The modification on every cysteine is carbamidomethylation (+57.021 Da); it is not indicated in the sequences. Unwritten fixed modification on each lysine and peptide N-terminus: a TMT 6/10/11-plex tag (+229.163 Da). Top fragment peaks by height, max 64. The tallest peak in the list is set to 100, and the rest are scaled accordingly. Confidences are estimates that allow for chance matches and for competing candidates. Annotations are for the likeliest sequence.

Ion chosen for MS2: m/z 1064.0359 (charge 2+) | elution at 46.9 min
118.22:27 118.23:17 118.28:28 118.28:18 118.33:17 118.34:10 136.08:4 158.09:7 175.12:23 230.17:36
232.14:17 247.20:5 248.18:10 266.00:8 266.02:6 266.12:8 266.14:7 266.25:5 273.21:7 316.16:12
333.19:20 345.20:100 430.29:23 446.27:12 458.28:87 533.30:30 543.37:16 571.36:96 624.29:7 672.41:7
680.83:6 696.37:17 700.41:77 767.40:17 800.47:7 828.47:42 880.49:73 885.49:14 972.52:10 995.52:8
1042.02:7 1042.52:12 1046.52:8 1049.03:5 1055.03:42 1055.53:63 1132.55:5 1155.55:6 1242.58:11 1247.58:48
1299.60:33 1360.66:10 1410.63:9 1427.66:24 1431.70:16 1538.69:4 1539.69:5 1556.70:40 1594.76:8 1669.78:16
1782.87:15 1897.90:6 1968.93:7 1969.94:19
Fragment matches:
imm. Y	136.08
y1-NH3	158.09
y1	175.12
cleaved tag	230.17
y2	232.14
y3-NH3	316.16
y3	333.19
b1	345.20
a2	430.29
y4	446.27
b2	458.28
y5	533.30
a3	543.37
b3	571.36
a4	672.41
y6	696.37
b4	700.41
y7	767.40
a5	800.47
b5	828.47
y8	880.49
b6	885.49
b7	972.52
y9	995.52
parent-H2O^2	1055.03
parent-NH3^2	1055.53
b8	1132.55
y10	1155.55
y11	1242.58
b9	1247.58
y12	1299.60
b10	1360.66
y13-NH3	1410.63
y13	1427.66
b11	1431.70
y14-H2O	1538.69
y14-H2O iso1	1539.69
y14	1556.70
b12	1594.76
y15	1669.78
y16	1782.87
Match: DLIEQGSCDLAYSLTGR
ID confidence: 0.99
Mods: only the fixed ones | Elemental formula: C87[13C]4H148N23[15N]O32S | Precursor error: +2.6 ppm | Explained intensity: 82% | Bond coverage: 16 of 16 | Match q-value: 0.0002 | Taxon: Oceanidesulfovibrio marinus | Measured neutral mass: 2126.057 Da | Residues whose order the peaks leave open: none

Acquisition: The sample originates from Oceanidesulfovibrio marinus. Recorded for this sample: run type: fraction series; strain: CS1; material: cells. Enzyme used for proteolysis: trypsin. Acquisition: HCD on Q Exactive Plus.